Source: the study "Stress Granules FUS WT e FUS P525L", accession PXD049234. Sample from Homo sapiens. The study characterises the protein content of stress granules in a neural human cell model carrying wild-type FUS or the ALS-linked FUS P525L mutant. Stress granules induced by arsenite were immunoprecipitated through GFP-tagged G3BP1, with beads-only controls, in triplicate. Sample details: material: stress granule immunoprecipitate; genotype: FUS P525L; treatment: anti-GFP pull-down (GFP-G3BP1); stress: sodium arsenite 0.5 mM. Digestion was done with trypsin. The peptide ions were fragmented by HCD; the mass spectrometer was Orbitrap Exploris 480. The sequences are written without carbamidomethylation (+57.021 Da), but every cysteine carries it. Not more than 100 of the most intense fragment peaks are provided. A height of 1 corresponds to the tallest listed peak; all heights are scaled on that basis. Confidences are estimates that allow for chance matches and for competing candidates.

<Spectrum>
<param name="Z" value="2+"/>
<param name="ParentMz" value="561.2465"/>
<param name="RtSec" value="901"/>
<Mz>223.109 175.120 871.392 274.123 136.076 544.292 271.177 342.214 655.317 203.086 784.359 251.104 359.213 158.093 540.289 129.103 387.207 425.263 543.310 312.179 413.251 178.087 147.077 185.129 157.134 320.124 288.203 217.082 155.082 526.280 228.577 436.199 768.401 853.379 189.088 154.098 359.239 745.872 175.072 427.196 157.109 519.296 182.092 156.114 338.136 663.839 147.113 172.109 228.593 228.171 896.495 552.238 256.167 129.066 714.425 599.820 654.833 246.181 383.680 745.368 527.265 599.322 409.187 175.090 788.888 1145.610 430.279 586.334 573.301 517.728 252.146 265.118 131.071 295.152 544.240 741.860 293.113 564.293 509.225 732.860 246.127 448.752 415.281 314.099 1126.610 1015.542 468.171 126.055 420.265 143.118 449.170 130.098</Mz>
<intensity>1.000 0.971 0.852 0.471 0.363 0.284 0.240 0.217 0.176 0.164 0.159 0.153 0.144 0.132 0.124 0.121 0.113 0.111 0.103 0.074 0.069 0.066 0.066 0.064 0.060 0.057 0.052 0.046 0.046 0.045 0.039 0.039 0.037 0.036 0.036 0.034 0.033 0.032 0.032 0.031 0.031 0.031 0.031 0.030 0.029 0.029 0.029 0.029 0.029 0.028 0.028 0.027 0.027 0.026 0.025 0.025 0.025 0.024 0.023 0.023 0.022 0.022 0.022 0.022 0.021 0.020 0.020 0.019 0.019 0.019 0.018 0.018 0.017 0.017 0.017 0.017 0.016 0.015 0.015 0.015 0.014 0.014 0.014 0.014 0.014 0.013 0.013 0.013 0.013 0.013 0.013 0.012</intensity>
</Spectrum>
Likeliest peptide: SYSEDDIHR (prob. 99%)
Precursor mass error: -0.1 ppm | Intensity explained: 57% | Backbone bonds with an ion: 8 of 8 | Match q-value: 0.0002 | Precursor neutral mass: 1120.478 Da
Annotation:
ion	m/z
a2	223.109
y1	175.120
y7	871.392
imm. Y	136.076
y5	655.317
y6	784.359
b2	251.104
y1-NH3	158.093
y4	540.289
y3	425.263
y2	312.179
b3-H2O	320.124
SE internal	217.082
y7++	436.199
y7-H2O	853.379
SE-CO internal	189.088
y7-H2O++	427.196
y1-H2O	157.109
b3	338.136
parent-H2O++	552.238
y6-H2O++	383.680
y8++	517.728
y2-NH3	295.152
b4-H2O	449.170